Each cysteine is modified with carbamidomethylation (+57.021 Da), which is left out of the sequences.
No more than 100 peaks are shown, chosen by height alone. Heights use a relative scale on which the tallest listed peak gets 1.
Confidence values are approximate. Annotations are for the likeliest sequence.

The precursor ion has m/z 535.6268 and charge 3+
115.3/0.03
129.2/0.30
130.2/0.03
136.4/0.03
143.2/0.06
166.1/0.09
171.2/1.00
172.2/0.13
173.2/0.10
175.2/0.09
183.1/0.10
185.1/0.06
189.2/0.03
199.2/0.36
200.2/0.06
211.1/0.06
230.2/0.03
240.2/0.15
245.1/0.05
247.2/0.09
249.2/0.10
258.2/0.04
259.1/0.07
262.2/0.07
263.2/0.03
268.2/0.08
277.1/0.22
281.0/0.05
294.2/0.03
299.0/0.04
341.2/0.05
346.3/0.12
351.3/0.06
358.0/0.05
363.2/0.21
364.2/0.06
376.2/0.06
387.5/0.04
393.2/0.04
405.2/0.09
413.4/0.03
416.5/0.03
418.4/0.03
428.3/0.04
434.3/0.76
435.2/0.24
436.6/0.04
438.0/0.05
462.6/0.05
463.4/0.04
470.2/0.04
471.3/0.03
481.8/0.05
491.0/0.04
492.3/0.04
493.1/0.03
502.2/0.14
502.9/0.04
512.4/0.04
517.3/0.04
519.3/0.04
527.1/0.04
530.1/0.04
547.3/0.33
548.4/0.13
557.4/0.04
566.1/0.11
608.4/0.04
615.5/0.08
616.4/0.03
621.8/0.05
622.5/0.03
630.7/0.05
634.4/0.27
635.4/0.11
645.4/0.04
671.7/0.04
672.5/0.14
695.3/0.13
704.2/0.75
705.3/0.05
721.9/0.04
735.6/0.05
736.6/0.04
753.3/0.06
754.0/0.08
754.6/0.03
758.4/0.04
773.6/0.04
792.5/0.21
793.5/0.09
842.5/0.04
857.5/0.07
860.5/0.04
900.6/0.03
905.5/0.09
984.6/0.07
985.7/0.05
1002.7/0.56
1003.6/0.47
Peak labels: [(175.2, "y1"), (262.2, "y2"), (363.2, "y3"), (434.3, "y4"), (547.3, "y5"), (634.4, "y6"), (792.5, "y8"), (905.5, "y9"), (1002.7, "y10"), (502.2, "y10^2"), (566.1, "y11^2"), (704.2, "y13^2"), (199.2, "b2"), (346.3, "b3"), (672.5, "b13^2"), (245.1, "y2-NH3"), (171.2, "a2"), (364.2, "y3 13C"), (435.2, "y4 13C"), (548.4, "y5 13C"), (635.4, "y6 13C"), (793.5, "y8 13C")]
Proposed peptides:
* VVM[Oxidation]EKPLGTSLATSR, probability 99%
PTMs: oxidation on M3; Calculated monoisotopic mass: 1603.8603 Da; Precursor error: -1.1 ppm; Share of listed intensity explained: 54%; Cleavages seen: 12 of 14; Neutral mass: 1603.859 Da

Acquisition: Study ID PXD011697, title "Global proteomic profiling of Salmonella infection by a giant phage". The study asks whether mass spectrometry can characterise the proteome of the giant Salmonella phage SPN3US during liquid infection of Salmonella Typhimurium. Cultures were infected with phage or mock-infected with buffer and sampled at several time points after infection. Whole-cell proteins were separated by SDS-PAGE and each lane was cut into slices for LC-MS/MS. Sample details: organism: Salmonella enterica serovar Typhimurium; material: cells; medium: M9CA medium with glucose. Protein cleavage by trypsin. Acquired on Orbitrap Fusion Lumos. Fragment masses are of low resolution, good to about 0.5 m/z.